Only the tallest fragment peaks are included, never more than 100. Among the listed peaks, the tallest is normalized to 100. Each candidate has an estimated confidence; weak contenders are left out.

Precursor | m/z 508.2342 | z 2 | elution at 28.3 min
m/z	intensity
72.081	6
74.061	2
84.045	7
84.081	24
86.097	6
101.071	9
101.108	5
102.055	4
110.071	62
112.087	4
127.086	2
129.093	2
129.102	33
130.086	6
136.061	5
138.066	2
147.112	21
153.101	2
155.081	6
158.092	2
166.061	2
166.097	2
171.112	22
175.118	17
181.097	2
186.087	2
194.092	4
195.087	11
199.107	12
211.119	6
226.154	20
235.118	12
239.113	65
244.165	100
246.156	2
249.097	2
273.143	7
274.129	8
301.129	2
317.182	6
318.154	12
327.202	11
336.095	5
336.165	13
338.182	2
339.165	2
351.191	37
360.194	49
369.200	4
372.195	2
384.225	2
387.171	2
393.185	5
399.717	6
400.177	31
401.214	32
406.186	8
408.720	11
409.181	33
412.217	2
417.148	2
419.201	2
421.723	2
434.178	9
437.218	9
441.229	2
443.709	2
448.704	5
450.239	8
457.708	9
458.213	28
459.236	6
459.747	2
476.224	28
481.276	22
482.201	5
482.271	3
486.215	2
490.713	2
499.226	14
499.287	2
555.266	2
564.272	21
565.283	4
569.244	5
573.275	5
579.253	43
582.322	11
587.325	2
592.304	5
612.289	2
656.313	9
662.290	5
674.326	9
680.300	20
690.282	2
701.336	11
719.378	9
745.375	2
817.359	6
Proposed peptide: TPHTPGT[+79.9663]PK
Est. probability: 0.99
PTMs: phosphorylation on T7; Calculated monoisotopic mass: 1014.4536 Da; Intensity explained: 67%; Bonds covered: 7 of 8; Residues the ladder does not order: G6-T7
Marked peaks:
- a1, 74.061
- immonium K-NH3, 84.081
- immonium K, 101.108
- immonium H, 110.071
- internal-PG-CO, 127.086
- y1-H2O, 129.102
- y1-NH3, 130.086
- y1, 147.112
- internal-PG, 155.081
- a2, 171.112
- b2-H2O, 181.097
- b2, 199.107
- internal-HT-CO, 211.119
- y2-H2O, 226.154
- internal-PH, 235.118
- internal-HT, 239.113
- y2, 244.165
- b3-H2O, 318.154
- y3-H3PO4, 327.202
- internal-PGT[+79.9663], 336.095
- b3, 336.165
- y7-H3PO4++, 360.194
- y4-H3PO4, 384.225
- internal-HTPG, 393.185
- y7-H2O++, 400.177
- y8-H3PO4++, 408.720
- y7++, 409.181
- b4-H2O, 419.201
- b4, 437.218
- y8-H2O++, 448.704
- y8++, 457.708
- y5-H3PO4, 481.276
- y4, 482.201
- parent-H2O++, 499.226
- b6-H2O, 573.275
- y5, 579.253
- y6-H3PO4, 582.322
- y6-H2O, 662.290
- b7-H3PO4, 674.326
- y6, 680.300
- y7-H3PO4, 719.378
- y7, 817.359

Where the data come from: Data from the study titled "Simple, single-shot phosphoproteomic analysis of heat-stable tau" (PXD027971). Organisms in this study: Macaca mulatta and Rattus norvegicus. Conditions of this sample: material: dorsolateral prefrontal cortex; time: 25.3 years of age; age group: aged; extract: heat-stable fraction, total lysate (unenriched). Cleaved with trypsin. Instrument of acquisition: Q Exactive.